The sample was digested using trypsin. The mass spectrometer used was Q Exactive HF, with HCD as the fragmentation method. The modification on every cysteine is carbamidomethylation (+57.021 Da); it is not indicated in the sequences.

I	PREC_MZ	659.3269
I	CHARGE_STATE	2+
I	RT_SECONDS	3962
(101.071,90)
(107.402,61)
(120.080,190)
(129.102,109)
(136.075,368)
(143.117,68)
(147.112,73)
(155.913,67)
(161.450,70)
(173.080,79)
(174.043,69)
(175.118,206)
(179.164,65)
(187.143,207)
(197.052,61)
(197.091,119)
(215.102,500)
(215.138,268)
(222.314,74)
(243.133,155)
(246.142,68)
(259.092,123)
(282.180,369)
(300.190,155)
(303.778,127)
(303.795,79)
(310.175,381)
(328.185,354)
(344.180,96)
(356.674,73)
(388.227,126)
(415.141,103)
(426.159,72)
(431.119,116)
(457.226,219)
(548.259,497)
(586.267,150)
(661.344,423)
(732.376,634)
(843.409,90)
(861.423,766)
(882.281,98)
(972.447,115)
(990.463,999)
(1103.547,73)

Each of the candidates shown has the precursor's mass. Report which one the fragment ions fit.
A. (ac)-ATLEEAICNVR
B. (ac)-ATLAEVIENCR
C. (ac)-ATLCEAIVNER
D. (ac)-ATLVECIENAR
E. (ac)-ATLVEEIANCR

Pick A, (ac)-ATLEEAICNVR. Count of matched b and y ions: 12 for A, 5 for B, 5 for C, 5 for D and 5 for E.

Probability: 0.99
Assignments: 175.118 y1, 187.143 internal TL-CO, 197.091 b2-H2O, 215.102 b2, 215.138 internal TL, 243.133 internal LE, 259.092 internal EE, 300.190 a3, 310.175 b3-H2O, 328.185 b3, 344.180 internal TLE, 388.227 y3, 457.226 b4, 548.259 y4, 586.267 b5, 661.344 y5, 732.376 y6, 843.409 y7-H2O, 861.423 y7, 972.447 y8-H2O, 990.463 y8, 1103.547 y9